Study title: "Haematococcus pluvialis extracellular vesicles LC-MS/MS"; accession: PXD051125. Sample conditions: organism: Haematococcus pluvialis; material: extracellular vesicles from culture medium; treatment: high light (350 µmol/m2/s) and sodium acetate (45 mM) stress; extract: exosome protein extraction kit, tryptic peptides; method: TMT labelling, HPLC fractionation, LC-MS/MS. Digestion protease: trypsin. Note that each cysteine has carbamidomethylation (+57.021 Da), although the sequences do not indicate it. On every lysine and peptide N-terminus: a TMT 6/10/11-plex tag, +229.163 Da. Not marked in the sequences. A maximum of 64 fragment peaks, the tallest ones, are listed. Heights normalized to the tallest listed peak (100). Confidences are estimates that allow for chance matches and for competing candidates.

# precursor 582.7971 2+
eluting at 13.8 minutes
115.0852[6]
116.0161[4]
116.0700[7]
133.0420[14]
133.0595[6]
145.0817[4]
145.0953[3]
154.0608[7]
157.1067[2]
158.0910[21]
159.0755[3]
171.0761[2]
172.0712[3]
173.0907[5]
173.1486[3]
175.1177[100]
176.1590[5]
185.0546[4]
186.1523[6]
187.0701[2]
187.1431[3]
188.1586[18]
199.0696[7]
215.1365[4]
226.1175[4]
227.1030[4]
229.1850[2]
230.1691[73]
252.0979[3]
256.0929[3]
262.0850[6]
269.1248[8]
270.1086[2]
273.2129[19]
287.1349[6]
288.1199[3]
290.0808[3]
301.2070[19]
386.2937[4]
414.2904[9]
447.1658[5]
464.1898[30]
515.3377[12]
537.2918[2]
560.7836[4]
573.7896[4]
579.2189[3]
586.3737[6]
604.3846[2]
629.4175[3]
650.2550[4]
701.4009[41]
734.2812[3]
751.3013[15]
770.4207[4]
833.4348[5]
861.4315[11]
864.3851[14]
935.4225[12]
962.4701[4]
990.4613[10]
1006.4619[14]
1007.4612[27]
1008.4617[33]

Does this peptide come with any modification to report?
No reportable modification.

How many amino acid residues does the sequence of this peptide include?
8 residues in total.

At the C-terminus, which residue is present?
That is arginine (R).

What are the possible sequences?
AITADCER - 99%

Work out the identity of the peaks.
133.04 is immonium C(cam), 145.10 is internal TA-CO, 157.11 is y1-H2O, 158.09 is y1-NH3, 159.08 is internal AD-CO, 173.09 is internal TA, 175.12 is y1, 187.07 is internal AD, 187.14 is internal IT-CO, 215.14 is internal IT, 230.17 is tag ion, 262.09 is internal CE-CO, 270.11 is internal TAD-H2O, 273.21 is a1, 287.13 is y2-NH3, 288.12 is internal TAD, 290.08 is internal CE, 301.21 is b1, 386.29 is a2, 414.29 is b2, 447.17 is y3-NH3, 464.19 is y3, 515.34 is b3, 573.79 is precursor-H2O++, 579.22 is y4, 586.37 is b4, 650.26 is y5, 701.40 is b5, 734.28 is y6-NH3, 751.30 is y6, 833.43 is a6, 861.43 is b6, 864.39 is y7